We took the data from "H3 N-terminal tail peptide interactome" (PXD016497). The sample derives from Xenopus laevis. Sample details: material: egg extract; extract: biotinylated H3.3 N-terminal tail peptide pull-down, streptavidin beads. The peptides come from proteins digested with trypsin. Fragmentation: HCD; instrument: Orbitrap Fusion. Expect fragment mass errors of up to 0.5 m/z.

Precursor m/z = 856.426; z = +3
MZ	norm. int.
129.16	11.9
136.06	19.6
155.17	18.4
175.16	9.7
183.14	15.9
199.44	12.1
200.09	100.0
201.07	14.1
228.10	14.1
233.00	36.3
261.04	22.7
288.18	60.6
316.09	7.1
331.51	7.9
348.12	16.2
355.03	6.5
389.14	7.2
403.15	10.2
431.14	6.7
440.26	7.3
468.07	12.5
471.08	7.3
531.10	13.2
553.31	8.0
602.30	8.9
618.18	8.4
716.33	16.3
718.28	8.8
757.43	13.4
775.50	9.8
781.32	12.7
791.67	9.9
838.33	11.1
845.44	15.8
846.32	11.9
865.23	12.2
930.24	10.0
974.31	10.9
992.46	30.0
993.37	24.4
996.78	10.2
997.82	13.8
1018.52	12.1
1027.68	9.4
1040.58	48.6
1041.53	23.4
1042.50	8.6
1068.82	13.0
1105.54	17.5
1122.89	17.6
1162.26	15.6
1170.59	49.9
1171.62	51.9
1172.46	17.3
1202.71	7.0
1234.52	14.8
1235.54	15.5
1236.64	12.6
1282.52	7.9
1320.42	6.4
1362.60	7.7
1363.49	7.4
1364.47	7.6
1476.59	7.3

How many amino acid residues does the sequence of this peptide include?
Its length is 22 residues.

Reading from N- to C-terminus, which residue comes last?
It is arginine (R).

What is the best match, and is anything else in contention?
NIPYSTSAEELQEIFENAKDIR 0.99

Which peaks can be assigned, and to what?
- 136.06: immonium Y
- 175.16: y1
- 200.09: a2
- 228.10: b2
- 288.18: y2
- 403.15: y3
- 471.08: b4-NH3
- 553.31: y9²⁺
- 602.30: y5
- 716.33: y6
- 845.44: y7
- 992.46: y8
- 996.78: y17²⁺
- 1040.58: y18²⁺
- 1105.54: y9
- 1170.59: y20²⁺
- 1234.52: y10
- 1362.60: y11
- 1363.49: y11+i